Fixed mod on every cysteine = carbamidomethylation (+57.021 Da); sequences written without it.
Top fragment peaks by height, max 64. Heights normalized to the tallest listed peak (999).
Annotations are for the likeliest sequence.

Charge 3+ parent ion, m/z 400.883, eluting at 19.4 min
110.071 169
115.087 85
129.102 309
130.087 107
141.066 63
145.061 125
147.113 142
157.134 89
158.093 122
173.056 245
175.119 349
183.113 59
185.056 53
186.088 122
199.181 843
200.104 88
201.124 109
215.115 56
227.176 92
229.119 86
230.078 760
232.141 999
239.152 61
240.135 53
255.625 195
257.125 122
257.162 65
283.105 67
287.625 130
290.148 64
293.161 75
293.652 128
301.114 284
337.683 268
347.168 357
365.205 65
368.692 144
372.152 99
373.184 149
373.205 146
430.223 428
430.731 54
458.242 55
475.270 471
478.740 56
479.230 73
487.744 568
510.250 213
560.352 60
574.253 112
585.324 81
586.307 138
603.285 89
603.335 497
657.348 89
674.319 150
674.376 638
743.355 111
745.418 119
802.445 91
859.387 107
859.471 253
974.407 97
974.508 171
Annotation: 145.061: int DG-28, 158.093: y1-17, 173.056: int DG, 175.119: y1, 186.088: int GGA, 199.181: a2, 200.104: int AQ, 201.124: int ID-28, 215.115: y2-17, 227.176: b2, 229.119: int ID, 230.078: int DGG, 232.141: y2, 257.125: int GGAA, 257.162: int QK, 293.161: y5-18(2+), 293.652: y5-17(2+), 301.114: int DGGA, 337.683: y6(2+), 347.168: y3, 373.205: y7(2+), 430.223: y9(2+)
Peptide call: IIDGGAAQKDGR, probability 99%
Modified residues: none
Explained intensity: 48%
Protein match: Disks large homolog 2 (DLG2, Q15700)

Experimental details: Sample from Homo sapiens. Experimental condition: clinical group: histologically normal; time: adult; material: frontal cortex; extract: basic reversed-phase peptide fractionation; method: basic reversed-phase fractionation, LTQ Orbitrap Elite; fraction: 23. Enzyme: trypsin. Ion dissociation was performed by HCD.